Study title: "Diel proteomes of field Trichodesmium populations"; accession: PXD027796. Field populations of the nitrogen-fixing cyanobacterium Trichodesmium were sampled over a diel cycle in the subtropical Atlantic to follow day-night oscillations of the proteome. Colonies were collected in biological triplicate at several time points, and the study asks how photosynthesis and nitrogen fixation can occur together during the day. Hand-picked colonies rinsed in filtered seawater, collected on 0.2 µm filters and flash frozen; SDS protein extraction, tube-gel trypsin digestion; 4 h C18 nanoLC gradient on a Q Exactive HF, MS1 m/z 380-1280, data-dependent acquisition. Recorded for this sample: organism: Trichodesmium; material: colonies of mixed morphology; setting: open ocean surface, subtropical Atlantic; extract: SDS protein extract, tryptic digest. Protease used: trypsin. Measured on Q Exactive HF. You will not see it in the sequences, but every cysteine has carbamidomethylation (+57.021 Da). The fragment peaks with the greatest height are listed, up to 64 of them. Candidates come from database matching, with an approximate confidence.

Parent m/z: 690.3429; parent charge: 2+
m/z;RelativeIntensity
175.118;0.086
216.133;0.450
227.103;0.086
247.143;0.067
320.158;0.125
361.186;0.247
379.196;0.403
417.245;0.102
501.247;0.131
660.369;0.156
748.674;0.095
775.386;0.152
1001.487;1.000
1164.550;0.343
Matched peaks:
y1: 175.118
b2: 216.133
int(PE): 227.103
b3-H2O: 361.186
b3: 379.196
y3: 417.245
y9²⁺: 501.247
y6: 660.369
y7: 775.386
y9: 1001.487
y10: 1164.550
Leading candidate: SKYPEDAATLER (confidence 0.99)
Molecular formula: C59H94N16O22
Calculated mass: 1378.6729 Da
Precursor mass error: -1.2 ppm
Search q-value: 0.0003
Precursor neutral mass: 1378.671 Da